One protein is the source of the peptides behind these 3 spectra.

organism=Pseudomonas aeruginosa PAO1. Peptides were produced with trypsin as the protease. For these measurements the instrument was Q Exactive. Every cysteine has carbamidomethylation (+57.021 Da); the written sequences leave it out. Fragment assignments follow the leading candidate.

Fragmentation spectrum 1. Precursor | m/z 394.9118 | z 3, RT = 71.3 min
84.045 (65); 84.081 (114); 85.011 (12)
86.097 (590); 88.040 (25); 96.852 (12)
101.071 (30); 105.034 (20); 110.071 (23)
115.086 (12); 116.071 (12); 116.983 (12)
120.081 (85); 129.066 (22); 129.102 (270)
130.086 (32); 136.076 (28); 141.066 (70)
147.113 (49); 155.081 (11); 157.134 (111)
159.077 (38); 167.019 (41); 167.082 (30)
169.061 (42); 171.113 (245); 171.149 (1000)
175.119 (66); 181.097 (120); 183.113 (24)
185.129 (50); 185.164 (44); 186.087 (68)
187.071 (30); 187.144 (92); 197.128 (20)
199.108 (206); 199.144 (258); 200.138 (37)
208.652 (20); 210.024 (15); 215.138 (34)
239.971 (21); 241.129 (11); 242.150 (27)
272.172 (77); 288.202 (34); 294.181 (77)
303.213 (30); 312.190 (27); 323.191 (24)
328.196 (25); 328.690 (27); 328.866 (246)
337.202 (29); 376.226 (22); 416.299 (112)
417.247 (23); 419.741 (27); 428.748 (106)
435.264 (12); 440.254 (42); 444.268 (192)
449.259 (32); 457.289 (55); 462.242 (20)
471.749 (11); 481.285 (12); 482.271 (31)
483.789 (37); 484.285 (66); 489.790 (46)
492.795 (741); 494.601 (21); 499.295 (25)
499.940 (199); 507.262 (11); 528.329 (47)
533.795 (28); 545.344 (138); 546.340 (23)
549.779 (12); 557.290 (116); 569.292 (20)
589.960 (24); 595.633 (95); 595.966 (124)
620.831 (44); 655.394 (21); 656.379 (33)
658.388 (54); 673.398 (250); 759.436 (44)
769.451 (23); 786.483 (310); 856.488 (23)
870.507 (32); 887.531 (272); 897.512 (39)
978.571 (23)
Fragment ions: [(147.113, "y1 +K"), (303.213, "y2 +R"), (416.299, "y3 +L"), (208.652, "y3++"), (545.344, "y4 +E"), (673.398, "y5 +Q"), (337.202, "y5++"), (786.483, "y6 +L"), (887.531, "y7 +T"), (444.268, "y7++"), (492.795, "y8++ +P"), (328.866, "y8+++"), (199.144, "b2 +VV"), (129.102, "y1-H2O"), (130.086, "y1-NH3"), (200.138, "y3-NH3++"), (655.394, "y5-H2O"), (328.196, "y5-H2O++"), (328.690, "y5-NH3++"), (769.451, "y6-NH3"), (870.507, "y7-NH3"), (435.264, "y7-H2O++"), (483.789, "y8-H2O++"), (484.285, "y8-NH3++"), (171.149, "a2"), (171.113, "internal PT-CO"), (181.097, "internal PT-H2O"), (187.144, "internal TL-CO"), (197.128, "internal VP"), (199.108, "internal PT"), (215.138, "internal TL"), (242.150, "internal LQ"), (294.181, "internal PTL-H2O"), (312.190, "internal PTL"), (569.292, "internal PTLQE"), (84.045, "immonium E-H2O"), (84.081, "immonium K-NH3"), (86.097, "immonium L/I"), (101.071, "immonium Q")]
Top hit: VVPTLQELRK (secure)

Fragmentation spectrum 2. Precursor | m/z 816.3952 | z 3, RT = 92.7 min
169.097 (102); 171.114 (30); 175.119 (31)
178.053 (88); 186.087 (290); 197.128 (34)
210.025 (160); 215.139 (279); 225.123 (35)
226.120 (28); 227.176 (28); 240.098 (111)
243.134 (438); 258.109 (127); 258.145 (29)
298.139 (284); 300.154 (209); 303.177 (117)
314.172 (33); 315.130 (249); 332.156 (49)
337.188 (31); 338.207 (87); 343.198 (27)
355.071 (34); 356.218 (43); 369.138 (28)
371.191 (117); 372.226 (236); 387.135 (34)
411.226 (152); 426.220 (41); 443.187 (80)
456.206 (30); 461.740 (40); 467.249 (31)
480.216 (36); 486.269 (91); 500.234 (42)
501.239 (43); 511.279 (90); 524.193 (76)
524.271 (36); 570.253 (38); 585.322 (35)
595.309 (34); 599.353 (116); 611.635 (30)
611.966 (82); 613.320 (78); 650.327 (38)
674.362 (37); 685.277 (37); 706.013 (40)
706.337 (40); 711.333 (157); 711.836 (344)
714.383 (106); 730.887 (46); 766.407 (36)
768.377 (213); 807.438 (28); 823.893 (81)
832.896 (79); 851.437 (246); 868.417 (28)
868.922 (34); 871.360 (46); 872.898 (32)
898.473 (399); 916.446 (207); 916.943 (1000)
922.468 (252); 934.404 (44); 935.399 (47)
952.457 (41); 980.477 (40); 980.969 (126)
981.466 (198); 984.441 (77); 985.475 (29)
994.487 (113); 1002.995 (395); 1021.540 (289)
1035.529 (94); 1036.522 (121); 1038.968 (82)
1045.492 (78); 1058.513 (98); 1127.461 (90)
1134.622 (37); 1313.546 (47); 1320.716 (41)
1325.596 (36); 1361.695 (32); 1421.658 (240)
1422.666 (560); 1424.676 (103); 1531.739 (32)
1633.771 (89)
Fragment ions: [(372.226, "y3 +PQK"), (486.269, "y4 +N"), (599.353, "y5 +L"), (714.383, "y6 +D"), (851.437, "y7 +H"), (426.220, "y7++"), (922.468, "y8 +A"), (461.740, "y8++"), (1021.540, "y9 +V"), (511.279, "y9++"), (1134.622, "y10 +I"), (1320.716, "y11 +W"), (1002.995, "y17++"), (186.087, "b2 +NA"), (315.130, "b3 +E"), (443.187, "b4 +Q"), (1127.461, "b10"), (1313.546, "b11 +W"), (981.466, "b17++"), (258.145, "y2-NH3"), (1531.739, "y13-H2O"), (994.487, "y17-NH3++"), (1058.513, "y18-NH3++"), (456.206, "internal PDDK"), (570.253, "internal PDDKN"), (685.277, "internal PDDKND")]
Top hit: NAEQPDDKNDWIVAHDLNPQK (secure)
Probable co-eluting peptide: ELLEGAPAELPCEHPQGALEQR [z=3] - y1 175.119, b2 243.134, y2 303.177, b3 356.218, b6 613.320, y8 898.473, y9 1035.529, y12 1421.658

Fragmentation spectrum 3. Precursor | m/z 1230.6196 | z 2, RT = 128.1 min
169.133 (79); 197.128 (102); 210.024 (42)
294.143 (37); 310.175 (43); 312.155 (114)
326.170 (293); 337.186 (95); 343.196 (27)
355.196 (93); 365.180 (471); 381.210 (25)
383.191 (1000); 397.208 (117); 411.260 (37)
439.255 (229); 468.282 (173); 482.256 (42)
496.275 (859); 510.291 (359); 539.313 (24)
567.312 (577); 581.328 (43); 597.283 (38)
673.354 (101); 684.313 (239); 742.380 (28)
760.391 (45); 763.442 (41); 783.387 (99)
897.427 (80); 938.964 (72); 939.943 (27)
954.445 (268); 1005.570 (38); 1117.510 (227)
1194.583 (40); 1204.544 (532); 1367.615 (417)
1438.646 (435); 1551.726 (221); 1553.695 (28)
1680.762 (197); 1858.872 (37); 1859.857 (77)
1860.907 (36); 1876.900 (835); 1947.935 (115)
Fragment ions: [(310.175, "y2 +YK"), (381.210, "y3 +A"), (482.256, "y4 +T"), (597.283, "y5 +D"), (684.313, "y6 +S"), (783.387, "y7 +V"), (897.427, "y8 +N"), (954.445, "y9 +G"), (1117.510, "y10 +Y"), (1204.544, "y11 +S"), (1367.615, "y12 +Y"), (1438.646, "y13 +A"), (1551.726, "y14 +I"), (1680.762, "y15 +E"), (1876.900, "y17 +PV"), (938.964, "y17++"), (1947.935, "y18 +A"), (1858.872, "y17-H2O"), (1859.857, "y17-NH3"), (312.155, "b3-NH3"), (383.191, "b4-NH3"), (496.275, "b5-NH3"), (567.312, "b6-NH3"), (763.442, "b8-NH3"), (1005.570, "b10-NH3"), (169.133, "internal PV-CO"), (197.128, "internal PV"), (326.170, "internal PVE"), (343.196, "internal SALA"), (397.208, "internal APVE"), (439.255, "internal PVEI"), (510.291, "internal PVEIA"), (673.354, "internal PVEIAY")]
Top hit: QISALAPVEIAYSYGNVSDTAYK (secure)

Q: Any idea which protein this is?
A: Glutaminase-asparaginase (ansB, Q9I407).

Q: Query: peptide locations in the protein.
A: QISALAPVEIAYSYGNVSDTAYK (242-264), VVPTLQELRK (288-297), NAEQPDDKNDWIVAHDLNPQK (317-337).

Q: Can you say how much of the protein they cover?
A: Coverage by residue: 54 of 362 (15%).